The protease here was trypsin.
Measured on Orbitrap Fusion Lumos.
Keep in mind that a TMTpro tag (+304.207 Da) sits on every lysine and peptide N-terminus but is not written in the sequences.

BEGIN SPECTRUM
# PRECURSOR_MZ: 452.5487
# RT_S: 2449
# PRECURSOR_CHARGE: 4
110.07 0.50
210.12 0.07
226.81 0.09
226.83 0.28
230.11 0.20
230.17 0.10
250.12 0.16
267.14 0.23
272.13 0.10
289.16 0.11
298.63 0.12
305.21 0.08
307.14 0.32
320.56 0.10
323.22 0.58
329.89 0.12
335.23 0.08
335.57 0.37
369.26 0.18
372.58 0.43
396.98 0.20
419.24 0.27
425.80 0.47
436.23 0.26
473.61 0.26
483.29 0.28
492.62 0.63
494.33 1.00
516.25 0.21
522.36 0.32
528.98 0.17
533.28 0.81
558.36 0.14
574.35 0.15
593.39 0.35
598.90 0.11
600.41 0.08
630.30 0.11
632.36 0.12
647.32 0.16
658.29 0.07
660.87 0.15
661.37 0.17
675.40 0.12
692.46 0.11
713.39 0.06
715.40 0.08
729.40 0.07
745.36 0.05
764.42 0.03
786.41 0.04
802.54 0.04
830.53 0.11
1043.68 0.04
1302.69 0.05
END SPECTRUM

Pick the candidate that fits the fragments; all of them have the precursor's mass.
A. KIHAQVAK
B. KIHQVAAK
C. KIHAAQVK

B, sequence KIHQVAAK. Count the b and y ions that match: 5 for A, 9 for B and 4 for C.

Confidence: confident
Interpreted peaks: b3^2+ at 494.33; immonium H at 110.07; b2^2+ at 425.80; b4^3+ at 372.58; y3 at 593.39; y2 at 522.36; int. HQVA at 436.23; b1^2+ at 369.26; b4^2+ at 558.36; b3^3+ at 329.89; y4 at 692.46; whole tag at 305.21